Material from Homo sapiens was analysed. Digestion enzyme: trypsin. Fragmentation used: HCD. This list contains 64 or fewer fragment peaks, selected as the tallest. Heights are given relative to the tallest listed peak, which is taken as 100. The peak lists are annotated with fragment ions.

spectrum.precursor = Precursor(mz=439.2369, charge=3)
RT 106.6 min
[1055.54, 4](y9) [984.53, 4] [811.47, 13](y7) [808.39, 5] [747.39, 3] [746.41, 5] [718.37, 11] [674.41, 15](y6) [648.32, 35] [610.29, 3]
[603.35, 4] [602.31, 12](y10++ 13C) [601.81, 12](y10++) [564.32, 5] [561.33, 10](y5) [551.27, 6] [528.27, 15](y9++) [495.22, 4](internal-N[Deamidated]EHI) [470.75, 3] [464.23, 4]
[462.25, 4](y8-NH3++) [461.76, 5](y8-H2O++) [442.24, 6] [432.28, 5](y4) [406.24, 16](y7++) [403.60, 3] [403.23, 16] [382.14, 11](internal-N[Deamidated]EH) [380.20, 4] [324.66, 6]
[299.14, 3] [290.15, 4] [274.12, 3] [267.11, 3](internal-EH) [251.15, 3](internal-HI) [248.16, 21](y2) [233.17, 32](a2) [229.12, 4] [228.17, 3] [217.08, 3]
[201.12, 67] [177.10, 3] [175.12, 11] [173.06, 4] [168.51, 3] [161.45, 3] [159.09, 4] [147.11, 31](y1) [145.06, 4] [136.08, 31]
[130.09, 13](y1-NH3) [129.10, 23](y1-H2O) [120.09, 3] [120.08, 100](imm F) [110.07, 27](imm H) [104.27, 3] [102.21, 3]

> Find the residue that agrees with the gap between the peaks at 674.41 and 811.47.
Peak-to-peak difference 137.06; matches histidine (H), residue mass 137.06.

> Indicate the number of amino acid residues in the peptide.
Number of residues: 11.

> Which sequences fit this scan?
LFN[Deamidated]EHIEALTK, 99%

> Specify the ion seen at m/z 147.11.
m/z 147.11 is y1: the last residue (K), charge 1+.

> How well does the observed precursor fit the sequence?
Taking 439.2346 as the calculated m/z, the error equals +5.2 ppm.